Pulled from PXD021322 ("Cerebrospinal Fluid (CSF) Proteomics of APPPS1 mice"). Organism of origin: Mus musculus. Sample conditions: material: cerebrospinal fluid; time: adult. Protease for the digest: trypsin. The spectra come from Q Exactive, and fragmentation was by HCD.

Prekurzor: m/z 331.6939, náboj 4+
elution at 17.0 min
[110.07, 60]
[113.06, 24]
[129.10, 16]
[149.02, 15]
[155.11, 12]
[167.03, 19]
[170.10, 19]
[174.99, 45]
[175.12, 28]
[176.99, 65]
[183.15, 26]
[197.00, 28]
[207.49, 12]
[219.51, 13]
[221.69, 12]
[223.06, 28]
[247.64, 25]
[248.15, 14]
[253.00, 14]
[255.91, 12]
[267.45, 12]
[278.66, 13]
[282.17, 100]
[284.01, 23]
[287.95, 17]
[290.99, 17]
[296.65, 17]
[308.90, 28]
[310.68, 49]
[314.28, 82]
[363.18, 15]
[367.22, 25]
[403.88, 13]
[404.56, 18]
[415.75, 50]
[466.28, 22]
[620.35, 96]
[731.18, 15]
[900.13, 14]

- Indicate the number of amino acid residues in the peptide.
  Length: 11 residues.

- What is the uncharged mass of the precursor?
  1322.746 Da, obtained as 4 × (m/z − 1.00728).

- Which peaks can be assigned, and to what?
  m/z 175.12: y1 +R
m/z 466.28: y3 +YK
m/z 282.17: y4 2+ +P
m/z 620.35: y5 +G
m/z 310.68: y5 2+
m/z 367.22: y6 2+ +L
m/z 415.75: y7 2+ +P
m/z 247.64: b4 2+
m/z 110.07: imm(H)

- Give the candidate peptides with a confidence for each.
  IHKDPLGPYKR - firm

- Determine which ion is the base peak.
  That peak, m/z 282.17, is y4 2+: the last 4 residues (PYKR), charge 2+.

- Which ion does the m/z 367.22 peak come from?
  The m/z 367.22 peak is y6 2+, meaning the last 6 residues (LGPYKR), charge 2+.

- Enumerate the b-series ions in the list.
  b4.